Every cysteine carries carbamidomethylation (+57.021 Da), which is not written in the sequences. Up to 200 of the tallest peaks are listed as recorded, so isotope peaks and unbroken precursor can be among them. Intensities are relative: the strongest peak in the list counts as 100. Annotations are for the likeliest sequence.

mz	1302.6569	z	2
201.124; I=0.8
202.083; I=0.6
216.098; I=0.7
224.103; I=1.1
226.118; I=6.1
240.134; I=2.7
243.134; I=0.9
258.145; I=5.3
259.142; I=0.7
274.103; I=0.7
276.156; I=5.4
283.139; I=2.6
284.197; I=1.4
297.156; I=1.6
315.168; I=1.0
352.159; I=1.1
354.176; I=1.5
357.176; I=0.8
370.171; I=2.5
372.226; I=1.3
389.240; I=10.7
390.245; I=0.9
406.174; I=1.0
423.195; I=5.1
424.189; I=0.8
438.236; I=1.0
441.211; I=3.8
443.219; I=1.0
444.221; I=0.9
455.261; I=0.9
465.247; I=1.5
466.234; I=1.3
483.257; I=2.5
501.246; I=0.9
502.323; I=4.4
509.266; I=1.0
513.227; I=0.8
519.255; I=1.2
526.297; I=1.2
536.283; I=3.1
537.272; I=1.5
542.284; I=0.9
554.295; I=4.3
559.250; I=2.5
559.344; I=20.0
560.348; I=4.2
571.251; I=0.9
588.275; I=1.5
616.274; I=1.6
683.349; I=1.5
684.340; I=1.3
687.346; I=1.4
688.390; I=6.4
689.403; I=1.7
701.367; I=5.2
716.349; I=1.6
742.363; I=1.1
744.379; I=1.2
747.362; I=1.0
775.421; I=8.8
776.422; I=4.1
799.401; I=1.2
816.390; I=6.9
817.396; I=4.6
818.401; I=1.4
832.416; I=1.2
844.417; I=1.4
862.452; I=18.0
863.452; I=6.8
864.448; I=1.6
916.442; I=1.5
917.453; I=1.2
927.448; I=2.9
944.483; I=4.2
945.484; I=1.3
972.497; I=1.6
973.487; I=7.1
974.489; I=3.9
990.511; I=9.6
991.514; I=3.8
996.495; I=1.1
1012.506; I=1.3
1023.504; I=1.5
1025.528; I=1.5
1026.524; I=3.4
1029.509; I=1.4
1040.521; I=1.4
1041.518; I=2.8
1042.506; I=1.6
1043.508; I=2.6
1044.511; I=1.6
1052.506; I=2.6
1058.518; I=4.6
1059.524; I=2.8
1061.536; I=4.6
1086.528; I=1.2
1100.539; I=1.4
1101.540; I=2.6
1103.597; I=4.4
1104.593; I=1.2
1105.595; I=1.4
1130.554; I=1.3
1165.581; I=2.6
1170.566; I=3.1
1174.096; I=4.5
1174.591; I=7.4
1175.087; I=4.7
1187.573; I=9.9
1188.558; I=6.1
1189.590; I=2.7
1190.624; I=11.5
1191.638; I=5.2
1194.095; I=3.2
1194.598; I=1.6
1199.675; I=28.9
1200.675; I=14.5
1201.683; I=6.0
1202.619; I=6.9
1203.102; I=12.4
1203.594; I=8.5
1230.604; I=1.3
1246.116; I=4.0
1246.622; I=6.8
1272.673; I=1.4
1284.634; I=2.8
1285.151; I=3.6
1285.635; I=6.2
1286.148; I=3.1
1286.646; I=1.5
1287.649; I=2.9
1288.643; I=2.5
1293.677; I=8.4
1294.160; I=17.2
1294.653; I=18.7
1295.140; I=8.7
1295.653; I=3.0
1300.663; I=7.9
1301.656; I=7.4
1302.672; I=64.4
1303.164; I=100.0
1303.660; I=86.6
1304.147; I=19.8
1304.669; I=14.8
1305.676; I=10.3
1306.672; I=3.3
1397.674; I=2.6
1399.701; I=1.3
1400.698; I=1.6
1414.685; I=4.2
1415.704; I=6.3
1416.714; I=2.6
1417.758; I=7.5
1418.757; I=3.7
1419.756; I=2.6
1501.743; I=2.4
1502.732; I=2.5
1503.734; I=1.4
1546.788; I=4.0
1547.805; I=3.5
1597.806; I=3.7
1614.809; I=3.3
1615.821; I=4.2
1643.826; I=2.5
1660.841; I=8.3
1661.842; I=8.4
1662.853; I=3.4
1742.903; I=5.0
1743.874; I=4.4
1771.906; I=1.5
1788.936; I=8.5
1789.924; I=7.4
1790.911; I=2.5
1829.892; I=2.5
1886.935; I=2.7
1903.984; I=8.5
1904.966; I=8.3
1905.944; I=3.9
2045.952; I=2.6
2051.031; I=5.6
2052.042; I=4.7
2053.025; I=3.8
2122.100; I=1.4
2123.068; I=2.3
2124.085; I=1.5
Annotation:
276.156 y_2
389.240 y_3
502.323 y_4
559.344 y_5
688.390 y_6
775.421 y_7
862.452 y_8
990.511 y_9
1103.597 y_10
1190.624 y_11
1417.758 y_13
1546.788 y_14
1660.841 y_15
1788.936 y_16
1903.984 y_17
2051.031 y_18
1061.536 y_19^2
1174.096 y_21^2
1202.619 y_22^2
1246.116 y_23^2
201.124 b_2
258.145 b_3
483.257 b_5
554.295 b_6
701.367 b_7
816.390 b_8
944.483 b_9
1058.518 b_10
1187.573 b_11
1300.663 b_12
1414.685 b_13
1501.743 b_14
1614.809 b_15
1829.892 b_17
2045.952 b_19
1023.504 b_19^2
972.497 y_9-18
973.487 y_9-17
1287.649 y_12-17
1643.826 y_15-17
1771.906 y_16-17
1886.935 y_17-17
1165.581 y_21-17^2
1194.095 y_22-17^2
240.134 b_3-18
465.247 b_5-18
466.234 b_5-17
536.283 b_6-18
537.272 b_6-17
683.349 b_7-18
684.340 b_7-17
927.448 b_9-17
1040.521 b_10-18
1397.674 b_13-17
742.363 b_14-18^2
1597.806 b_15-17
799.401 b_15-17^2
455.261 a_5
526.297 a_6
1294.160 parent-17^2
1302.672 parent^2
202.083 int(NS)
216.098 int(QS)
226.118 int(PQ)
243.134 int(EI)
274.103 int(SEG)
283.139 int(GPQ)
284.197 int(GLL)
297.156 int(PQA)
315.168 int(INS)
354.176 int(GPQA)
357.176 int(NEI)
370.171 int(SGPQ)
444.221 int(PQAF)
559.250 int(PQAFD)
687.346 int(PQAFDK)
390.245 y_3 M+1
560.348 y_5 M+1
776.422 y_7 M+1
817.396 b_8 M+1
818.401 b_8 M+2
863.452 y_8 M+1
864.448 y_8 M+2
945.484 b_9 M+1
974.489 y_9-17 M+1
991.514 y_9 M+1
1059.524 b_10 M+1
1104.593 y_10 M+1
1105.595 y_10 M+2
1174.591 y_21^2 M+1
1175.087 y_21^2 M+2
1194.598 y_22-17^2 M+1
1246.622 y_23^2 M+1
1288.643 y_12-17 M+1
1294.653 parent-17^2 M+1
1301.656 b_12 M+1
1303.164 parent^2 M+1
1303.660 parent^2 M+2
1418.757 y_13 M+1
1419.756 y_13 M+2
1615.821 b_15 M+1
1661.842 y_15 M+1
1662.853 y_15 M+2
1789.924 y_16 M+1
2052.042 y_18 M+1
Top hit: LSGPQAFDKNEINSLQSSEGLLEK
Conf.: 0.90
Mods: none | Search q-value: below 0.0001 | Organism: Homo sapiens | Observed mass: 2603.299 Da | Residues the ladder does not order: P4-Q5, E23-K24

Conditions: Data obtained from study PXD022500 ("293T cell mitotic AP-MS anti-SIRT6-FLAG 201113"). Organism of origin: Homo sapiens. Sample conditions: strain: HEK293T; material: cells; treatment: paclitaxel (mitotic arrest); time: mitosis; medium: DMEM with 10% fetal bovine serum; extract: anti-FLAG immunoprecipitation, in-gel digest. For digestion, trypsin was used. Precursors were fragmented using HCD; instrument: Q Exactive HF.